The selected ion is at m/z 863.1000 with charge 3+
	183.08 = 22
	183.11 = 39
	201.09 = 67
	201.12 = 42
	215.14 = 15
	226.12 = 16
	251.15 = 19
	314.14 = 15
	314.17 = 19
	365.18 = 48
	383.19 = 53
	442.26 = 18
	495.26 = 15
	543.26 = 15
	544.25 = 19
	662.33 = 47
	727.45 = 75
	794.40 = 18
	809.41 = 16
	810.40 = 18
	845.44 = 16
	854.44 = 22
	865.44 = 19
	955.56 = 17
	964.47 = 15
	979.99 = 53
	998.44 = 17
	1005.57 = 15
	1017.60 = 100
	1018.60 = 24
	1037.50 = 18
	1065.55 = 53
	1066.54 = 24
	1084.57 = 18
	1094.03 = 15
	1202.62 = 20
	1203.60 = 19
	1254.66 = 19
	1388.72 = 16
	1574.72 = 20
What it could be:
* EALSIN[Deamidated]PTDAWSVHTVAHIHEMK	65%
* EALSINPTDAWSVHTVAHIHEMK with an M+1 precursor	25%
Either deamidation, or the instrument picked a heavier isotope.
Protein match: Tetratricopeptide repeat protein 38 (TTC38, Q5R3I4)
What each peak is, taking the likeliest candidate:
544.25  y4
794.40  y6
865.44  y7
1065.55  y9
1202.62  y10
1388.72  y12
979.99  y17^2
1037.50  y18^2
1094.03  y19^2
201.09  b2
314.17  b3
183.08  b2-H2O
383.19  b4-H2O
809.41  b8-H2O
810.40  b8-NH3
314.14  internal-N[Deamidated]PT

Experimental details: Taxon: Homo sapiens. Experimental condition: material: colon mucosa biopsy (sigmoid); clinical group: healthy control; method: nanoLC C18, Q Exactive Plus, positive DDA, label-free. For digestion, trypsin was used. Fragmentation: HCD.